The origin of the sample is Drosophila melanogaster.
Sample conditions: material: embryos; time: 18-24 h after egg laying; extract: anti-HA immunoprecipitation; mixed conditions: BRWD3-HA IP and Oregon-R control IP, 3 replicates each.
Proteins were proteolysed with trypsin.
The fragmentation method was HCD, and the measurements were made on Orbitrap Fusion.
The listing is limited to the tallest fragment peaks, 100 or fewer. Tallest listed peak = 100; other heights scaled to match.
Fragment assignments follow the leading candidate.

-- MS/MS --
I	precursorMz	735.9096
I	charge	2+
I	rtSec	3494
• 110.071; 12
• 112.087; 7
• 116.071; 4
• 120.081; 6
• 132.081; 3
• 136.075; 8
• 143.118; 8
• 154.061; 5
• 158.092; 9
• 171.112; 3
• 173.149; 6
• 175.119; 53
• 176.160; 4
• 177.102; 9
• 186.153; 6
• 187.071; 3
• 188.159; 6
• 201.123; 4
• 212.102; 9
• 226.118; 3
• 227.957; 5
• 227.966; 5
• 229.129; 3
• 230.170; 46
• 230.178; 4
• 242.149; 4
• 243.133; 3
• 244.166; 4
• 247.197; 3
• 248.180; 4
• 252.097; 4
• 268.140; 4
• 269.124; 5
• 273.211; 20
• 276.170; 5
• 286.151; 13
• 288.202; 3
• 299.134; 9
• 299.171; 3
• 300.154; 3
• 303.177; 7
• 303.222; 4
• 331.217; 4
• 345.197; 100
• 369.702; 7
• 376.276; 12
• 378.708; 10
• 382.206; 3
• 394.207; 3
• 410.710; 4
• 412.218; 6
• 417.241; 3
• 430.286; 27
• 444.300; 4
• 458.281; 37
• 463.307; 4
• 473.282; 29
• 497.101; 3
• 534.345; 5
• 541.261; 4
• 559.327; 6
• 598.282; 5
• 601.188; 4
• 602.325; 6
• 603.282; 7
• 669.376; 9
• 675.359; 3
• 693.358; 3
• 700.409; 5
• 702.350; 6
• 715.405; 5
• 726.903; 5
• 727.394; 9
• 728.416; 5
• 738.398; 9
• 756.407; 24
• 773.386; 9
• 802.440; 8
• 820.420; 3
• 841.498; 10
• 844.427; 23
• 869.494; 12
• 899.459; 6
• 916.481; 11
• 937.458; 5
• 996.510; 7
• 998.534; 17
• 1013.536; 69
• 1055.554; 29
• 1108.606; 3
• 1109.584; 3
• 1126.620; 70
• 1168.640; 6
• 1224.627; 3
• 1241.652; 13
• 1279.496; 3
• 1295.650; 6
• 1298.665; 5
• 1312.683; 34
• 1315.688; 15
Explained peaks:
175.119 y1
303.177 y2
473.282 y4
602.325 y5
715.405 y6
802.440 y7
916.481 y8
1013.536 y9
1126.620 y10
345.197 b1
458.281 b2
669.376 b4
756.407 b5
869.494 b6
998.534 b7
1055.554 b8
1168.640 b9
158.092 y1-NH3
286.151 y2-NH3
899.459 y8-NH3
996.510 y9-NH3
1108.606 y10-H2O
1109.584 y10-NH3
738.398 b5-H2O
430.286 a2
728.416 a5
841.498 a6
726.903 prec-H2O++
727.394 prec-NH3++
143.118 internal GI-CO
171.112 internal GI
187.071 internal EG
201.123 internal SL
212.102 internal PN
242.149 internal IQ
243.133 internal LE
299.134 internal PNS
299.171 internal GIQ
300.154 internal LEG
412.218 internal LPNS
541.261 internal PNSLE
598.282 internal PNSLEG
112.087 immonium R-NH3
230.170 cleaved tag
Peptide: [TMT6plex]-DLPNSLEGIQR (99%)
Intensity explained: 66%
From protein: Karst, isoform E (kst, A8JNJ6)
Position in protein: 354-364
Protein's organism: Drosophila melanogaster
Neutral mass: 1469.805 Da
Residues whose order the peaks leave open: none